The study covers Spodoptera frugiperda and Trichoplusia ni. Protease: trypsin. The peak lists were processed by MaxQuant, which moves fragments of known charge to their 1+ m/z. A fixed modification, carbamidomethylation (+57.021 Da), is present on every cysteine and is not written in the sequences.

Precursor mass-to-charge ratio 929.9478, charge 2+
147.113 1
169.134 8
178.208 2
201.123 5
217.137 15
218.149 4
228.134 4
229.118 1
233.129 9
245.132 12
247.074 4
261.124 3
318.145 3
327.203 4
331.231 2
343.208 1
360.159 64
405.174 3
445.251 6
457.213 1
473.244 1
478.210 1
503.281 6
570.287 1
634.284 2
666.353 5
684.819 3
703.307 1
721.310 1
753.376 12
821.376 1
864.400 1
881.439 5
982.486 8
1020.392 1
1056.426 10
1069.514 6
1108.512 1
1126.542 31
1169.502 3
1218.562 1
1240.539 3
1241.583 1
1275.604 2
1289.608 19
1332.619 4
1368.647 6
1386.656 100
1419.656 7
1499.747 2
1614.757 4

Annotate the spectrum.
* 147.113 = y(1)
* 201.123 = y(2)-NH3
* 217.137 = a(2)
* 218.149 = y(2)
* 229.118 = internal-DL
* 233.129 = internal-PY-CO
* 245.132 = b(2)
* 247.074 = internal-MD
* 261.124 = internal-PY
* 318.145 = internal-PYG
* 331.231 = y(3)
* 360.159 = b(3)
* 445.251 = a(4)
* 457.213 = internal-MDLP
* 473.244 = b(4)
* 503.281 = y(5)
* 570.287 = b(5)
* 634.284 = internal-PYGSTQ
* 666.353 = y(6)
* 684.819 = y(13)-H2O++
* 753.376 = y(7)
* 864.400 = y(8)-NH3
* 881.439 = y(8)
* 982.486 = y(9)
* 1069.514 = y(10)
* 1108.512 = y(11)-H2O
* 1126.542 = y(11)
* 1289.608 = y(12)
* 1368.647 = y(13)-H2O
* 1386.656 = y(13)
* 1499.747 = y(14)
* 1614.757 = y(15)

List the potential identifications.
LMDLPYGSTQSYGDLAK
Confidence: confident, 99%
Next best: none

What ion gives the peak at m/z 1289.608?
The ion y(12) accounts for m/z 1289.608: the last 12 residues (YGSTQSYGDLAK), charge 1+.

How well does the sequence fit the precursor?
Expected m/z 929.9482; deviation -0.4 ppm.

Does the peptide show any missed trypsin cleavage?
The peptide contains none.

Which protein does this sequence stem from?
Methylated-DNA--protein-cysteine methyltransferase (LOC113508104, A0A7E5X2I2, Trichoplusia ni), residues 108 to 124.